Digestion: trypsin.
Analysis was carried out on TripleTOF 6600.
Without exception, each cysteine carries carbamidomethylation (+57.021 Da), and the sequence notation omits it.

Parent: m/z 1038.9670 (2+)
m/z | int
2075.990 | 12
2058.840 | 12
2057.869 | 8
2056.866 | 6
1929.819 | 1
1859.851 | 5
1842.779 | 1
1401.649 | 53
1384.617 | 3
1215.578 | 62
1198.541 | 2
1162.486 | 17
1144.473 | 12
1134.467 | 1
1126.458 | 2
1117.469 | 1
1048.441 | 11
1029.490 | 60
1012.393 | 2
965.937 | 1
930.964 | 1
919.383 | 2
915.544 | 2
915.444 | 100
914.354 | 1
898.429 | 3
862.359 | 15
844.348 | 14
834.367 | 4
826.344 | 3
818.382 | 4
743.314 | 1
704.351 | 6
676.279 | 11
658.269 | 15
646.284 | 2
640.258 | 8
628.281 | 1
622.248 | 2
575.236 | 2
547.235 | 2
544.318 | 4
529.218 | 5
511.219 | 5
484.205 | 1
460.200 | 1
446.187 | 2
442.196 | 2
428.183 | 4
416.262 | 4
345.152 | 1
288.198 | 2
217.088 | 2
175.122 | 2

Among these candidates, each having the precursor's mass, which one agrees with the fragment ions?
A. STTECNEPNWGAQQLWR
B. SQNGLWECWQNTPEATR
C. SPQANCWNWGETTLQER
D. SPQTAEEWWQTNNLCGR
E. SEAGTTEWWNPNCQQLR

E, which is SEAGTTEWWNPNCQQLR. In terms of matched b and y ions, the counts are 1 for A, 1 for B, 4 for C, 2 for D and 16 for E.

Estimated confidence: 0.99
What each peak is: {"175.122": "y1", "288.198": "y2", "416.262": "y3", "544.318": "y4", "704.351": "y5", "818.382": "y6", "915.444": "y7", "1029.490": "y8", "1215.578": "y9", "1401.649": "y10", "446.187": "b5", "547.235": "b6", "676.279": "b7", "862.359": "b8", "1048.441": "b9", "1162.486": "b10", "898.429": "y7-NH3", "1198.541": "y9-NH3", "1384.617": "y10-NH3", "428.183": "b5-H2O", "529.218": "b6-H2O", "658.269": "b7-H2O", "844.348": "b8-H2O", "1144.473": "b10-H2O", "834.367": "a8"}